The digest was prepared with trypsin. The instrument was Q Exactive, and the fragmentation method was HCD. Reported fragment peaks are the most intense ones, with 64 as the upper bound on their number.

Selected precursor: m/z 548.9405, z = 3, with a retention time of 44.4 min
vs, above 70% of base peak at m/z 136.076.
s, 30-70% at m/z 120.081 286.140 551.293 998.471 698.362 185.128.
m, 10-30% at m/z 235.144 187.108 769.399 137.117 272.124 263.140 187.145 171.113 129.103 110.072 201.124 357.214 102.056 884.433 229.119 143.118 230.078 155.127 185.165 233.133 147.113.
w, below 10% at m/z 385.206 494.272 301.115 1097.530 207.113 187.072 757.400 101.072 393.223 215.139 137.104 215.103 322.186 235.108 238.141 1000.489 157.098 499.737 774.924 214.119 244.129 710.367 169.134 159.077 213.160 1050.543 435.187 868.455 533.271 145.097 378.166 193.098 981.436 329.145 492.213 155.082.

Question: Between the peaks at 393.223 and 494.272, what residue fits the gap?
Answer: Taking the difference yields 101.049, in agreement with threonine (T), residue mass 101.048.

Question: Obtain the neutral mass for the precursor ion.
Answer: The neutral mass is 1643.800 Da, from (m/z − 1.00728) × 3.

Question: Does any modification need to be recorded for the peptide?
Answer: Yes. Modification(s): a heavy SILAC label on R15.

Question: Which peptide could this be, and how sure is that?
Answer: LGDVYVNDAFGTAHR(+10) (near certain, 99%)

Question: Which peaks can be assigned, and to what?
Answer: 110.072 imm H, 120.081 imm F, 136.076 imm Y, 143.118 a2, 159.077 GT internal, 171.113 b2, 185.128 y1, 187.072 DA internal, 187.108 DV-CO internal, 214.119 VN internal, 215.103 DV internal, 230.078 ND internal, 235.144 VY-CO internal, 263.140 VY internal, 272.124 GDV internal, 286.140 b3, 301.115 NDA internal, 322.186 y2, 329.145 VND internal, 357.214 a4, 378.166 DVY internal, 385.206 b4, 393.223 y3, 435.187 GDVY internal, 492.213 YVND internal, 494.272 y4, 499.737 y9++, 551.293 y5, 698.362 y6, 769.399 y7, 884.433 y8, 981.436 y9-NH3, 998.471 y9, 1097.530 y10

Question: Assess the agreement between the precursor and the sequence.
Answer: m/z (calc) = 548.9383; error = +4.0 ppm.

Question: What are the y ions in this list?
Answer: y1, y2, y3, y4, y5, y6, y7, y8, y9 and y10.

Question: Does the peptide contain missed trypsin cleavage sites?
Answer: No missed cleavages.

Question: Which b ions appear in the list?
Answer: b2, b3 and b4.